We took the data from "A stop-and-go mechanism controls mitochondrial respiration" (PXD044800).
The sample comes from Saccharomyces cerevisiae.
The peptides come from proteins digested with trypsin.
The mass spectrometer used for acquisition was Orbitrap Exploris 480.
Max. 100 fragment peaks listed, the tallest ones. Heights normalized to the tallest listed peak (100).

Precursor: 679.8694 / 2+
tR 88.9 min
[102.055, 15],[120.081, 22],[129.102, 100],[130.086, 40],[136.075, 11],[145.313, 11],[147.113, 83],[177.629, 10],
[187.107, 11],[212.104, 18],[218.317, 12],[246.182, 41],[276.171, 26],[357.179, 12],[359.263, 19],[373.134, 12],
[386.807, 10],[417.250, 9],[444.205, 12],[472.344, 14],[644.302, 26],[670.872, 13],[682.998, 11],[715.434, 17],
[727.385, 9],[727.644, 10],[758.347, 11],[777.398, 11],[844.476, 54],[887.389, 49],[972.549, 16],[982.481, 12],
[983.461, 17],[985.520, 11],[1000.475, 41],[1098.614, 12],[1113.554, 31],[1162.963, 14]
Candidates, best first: {"(pyro)-QQFKENEILVK": 0.99}
Modified residues: cyclisation to pyroglutamate on the N-terminus | Molecular formula: C62H99N15O19 | Calculated mass: 1357.7242 Da | Mass error: +0.1 ppm | Matched intensity: 77% | Backbone bonds with an ion: 7 of 10 | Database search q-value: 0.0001 | Protein: Small ribosomal subunit protein uS14m (MRP2, P10663) | Species: Saccharomyces cerevisiae | Measured neutral mass: 1357.724 Da
Peak assignments: 102.055 [imm E], 120.081 [imm F], 129.102 [y1-18], 130.086 [y1-17], 147.113 [y1], 212.104 [a2], 246.182 [y2], 276.171 [int. FK], 357.179 [int. NEI], 359.263 [y3], 373.134 [int. ENE], 444.205 [b7^2+], 472.344 [y4], 644.302 [b5], 670.872 [prec-18^2+], 715.434 [y6], 758.347 [b6], 844.476 [y7], 887.389 [b7], 1000.475 [b8], 1113.554 [b9]